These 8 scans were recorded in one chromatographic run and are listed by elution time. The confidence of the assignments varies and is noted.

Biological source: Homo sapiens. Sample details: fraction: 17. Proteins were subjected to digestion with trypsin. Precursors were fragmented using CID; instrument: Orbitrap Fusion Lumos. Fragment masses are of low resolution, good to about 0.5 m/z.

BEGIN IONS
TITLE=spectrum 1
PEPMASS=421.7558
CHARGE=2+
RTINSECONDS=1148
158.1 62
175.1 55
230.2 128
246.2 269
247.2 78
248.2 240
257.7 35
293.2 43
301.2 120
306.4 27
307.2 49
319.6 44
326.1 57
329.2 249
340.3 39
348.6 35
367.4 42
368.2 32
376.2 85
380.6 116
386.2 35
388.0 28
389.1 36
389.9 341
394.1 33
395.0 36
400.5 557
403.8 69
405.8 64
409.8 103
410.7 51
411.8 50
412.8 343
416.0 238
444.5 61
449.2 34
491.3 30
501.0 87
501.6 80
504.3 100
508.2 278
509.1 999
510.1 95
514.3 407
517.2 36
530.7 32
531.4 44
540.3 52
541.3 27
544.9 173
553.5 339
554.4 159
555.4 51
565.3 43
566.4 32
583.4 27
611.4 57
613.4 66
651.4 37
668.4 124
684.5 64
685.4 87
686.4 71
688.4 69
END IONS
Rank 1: (tmt)-VGGAPGR - 55%; else something else - 45%
Peak annotations: y_1 = 175.1; y_4 = 400.5; y_6 = 514.3; b_2 = 386.2; b_5 = 611.4; b_6 = 668.4; y_1-NH3 = 158.1; b_2-H2O = 368.2; a_1 = 301.2; y_3 or b_1 = 329.2; parent-H2O(2+) = 412.8

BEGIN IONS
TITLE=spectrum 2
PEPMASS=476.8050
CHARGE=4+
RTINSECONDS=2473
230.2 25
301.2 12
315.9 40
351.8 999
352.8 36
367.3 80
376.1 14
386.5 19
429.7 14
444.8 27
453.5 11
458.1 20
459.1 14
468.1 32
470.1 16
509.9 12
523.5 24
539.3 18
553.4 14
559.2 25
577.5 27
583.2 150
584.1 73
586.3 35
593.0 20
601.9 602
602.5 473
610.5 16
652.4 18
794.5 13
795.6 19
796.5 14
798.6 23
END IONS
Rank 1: (tmt)-K(tmt)DPSGLDK(tmt)K(tmt) - 85%; else something else - 15%
Peak annotations: y_2(2+) = 367.3; y_7(2+) = 601.9; b_2(2+) = 351.8; b_7(2+) = 586.3; y_7-H2O(2+) = 593.0; b_7-H2O(2+) = 577.5

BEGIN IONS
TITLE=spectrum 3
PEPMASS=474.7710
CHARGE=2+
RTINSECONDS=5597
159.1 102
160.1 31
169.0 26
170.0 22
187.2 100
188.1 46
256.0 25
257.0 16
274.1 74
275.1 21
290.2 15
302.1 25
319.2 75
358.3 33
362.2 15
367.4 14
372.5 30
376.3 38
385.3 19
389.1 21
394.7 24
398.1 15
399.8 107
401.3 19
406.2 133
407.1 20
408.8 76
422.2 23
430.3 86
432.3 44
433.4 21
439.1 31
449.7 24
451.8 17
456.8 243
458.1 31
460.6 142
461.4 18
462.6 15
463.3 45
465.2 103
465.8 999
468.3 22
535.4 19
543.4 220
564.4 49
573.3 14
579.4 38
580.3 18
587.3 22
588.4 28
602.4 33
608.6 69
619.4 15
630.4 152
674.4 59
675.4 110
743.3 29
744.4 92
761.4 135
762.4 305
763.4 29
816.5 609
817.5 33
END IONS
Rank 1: no confident match

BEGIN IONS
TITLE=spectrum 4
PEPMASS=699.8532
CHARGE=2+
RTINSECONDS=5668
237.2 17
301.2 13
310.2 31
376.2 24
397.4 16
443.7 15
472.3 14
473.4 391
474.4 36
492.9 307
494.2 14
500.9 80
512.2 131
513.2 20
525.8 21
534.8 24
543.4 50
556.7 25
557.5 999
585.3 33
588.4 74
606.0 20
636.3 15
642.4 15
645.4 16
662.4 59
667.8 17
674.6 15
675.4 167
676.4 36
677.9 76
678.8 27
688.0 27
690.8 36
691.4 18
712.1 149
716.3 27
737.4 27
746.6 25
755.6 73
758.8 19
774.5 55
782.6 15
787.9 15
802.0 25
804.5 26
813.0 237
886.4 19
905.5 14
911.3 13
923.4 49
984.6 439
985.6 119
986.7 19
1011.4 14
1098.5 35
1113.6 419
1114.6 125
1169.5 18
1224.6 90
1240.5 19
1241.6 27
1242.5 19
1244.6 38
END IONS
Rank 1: none found

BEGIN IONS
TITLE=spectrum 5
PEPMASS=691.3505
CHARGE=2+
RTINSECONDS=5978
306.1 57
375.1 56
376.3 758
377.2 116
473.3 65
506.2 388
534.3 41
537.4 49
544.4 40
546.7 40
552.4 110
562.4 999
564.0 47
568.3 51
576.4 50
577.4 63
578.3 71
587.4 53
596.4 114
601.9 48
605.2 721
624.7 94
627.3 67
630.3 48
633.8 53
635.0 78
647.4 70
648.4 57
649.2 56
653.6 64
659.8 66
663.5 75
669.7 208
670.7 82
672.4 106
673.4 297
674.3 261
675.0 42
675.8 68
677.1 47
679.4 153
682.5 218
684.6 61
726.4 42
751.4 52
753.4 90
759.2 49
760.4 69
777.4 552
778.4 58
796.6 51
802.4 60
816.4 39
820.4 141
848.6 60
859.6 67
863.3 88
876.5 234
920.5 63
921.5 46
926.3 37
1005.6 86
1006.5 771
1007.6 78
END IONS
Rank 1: unidentified

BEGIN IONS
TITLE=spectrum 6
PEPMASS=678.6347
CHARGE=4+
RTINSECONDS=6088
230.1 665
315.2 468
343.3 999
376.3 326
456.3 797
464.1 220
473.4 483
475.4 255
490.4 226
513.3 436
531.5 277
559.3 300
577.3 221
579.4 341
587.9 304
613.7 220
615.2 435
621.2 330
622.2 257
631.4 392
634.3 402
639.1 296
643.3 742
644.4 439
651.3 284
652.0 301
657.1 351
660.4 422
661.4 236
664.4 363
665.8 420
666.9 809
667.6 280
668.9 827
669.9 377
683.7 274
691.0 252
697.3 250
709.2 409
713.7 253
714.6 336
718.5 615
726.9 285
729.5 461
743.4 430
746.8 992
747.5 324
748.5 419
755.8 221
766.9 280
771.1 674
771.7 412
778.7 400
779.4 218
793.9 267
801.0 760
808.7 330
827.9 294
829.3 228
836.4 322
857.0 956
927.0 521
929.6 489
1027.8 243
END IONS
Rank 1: unidentified

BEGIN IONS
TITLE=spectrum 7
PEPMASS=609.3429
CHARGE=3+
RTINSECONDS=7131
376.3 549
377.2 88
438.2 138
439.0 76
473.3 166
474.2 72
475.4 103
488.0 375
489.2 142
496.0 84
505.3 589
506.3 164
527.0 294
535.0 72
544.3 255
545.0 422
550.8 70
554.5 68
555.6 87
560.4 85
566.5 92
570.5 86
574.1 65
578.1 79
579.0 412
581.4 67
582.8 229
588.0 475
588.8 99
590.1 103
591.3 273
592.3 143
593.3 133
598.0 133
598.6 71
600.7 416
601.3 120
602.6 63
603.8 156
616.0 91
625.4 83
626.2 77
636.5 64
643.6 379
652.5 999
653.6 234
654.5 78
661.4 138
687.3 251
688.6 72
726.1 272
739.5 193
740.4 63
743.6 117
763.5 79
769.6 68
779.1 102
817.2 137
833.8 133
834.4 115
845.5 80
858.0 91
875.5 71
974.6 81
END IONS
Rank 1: (tmt)-SDLQMAVLSFEK(tmt) - 95%
Peak annotations: y_1 = 376.3; y_2 = 505.3; y_4 = 739.5; b_6 = 875.5; b_6(2+) = 438.2; b_7 = 974.6; b_7(2+) = 488.0; b_8(2+) = 544.3; b_9(2+) = 588.0; b_10(2+) = 661.4; b_11(2+) = 726.1; b_9-H2O(2+) = 579.0; y_3 or b_10-H2O(2+) = 652.5; y_1 13C = 377.2; y_2 13C = 506.3; y_4 13C = 740.4

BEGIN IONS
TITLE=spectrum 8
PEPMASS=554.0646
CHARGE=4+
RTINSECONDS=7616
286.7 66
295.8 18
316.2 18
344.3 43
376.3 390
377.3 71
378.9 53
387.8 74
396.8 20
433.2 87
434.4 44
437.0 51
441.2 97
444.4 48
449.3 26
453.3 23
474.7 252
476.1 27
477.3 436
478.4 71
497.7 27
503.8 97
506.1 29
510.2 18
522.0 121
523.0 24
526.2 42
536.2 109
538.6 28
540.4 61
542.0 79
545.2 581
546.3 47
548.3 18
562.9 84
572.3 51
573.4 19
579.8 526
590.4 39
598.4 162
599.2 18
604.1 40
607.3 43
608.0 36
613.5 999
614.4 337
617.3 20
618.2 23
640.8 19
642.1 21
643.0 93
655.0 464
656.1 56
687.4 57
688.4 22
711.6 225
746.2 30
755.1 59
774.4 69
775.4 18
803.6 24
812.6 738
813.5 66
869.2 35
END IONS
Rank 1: unknown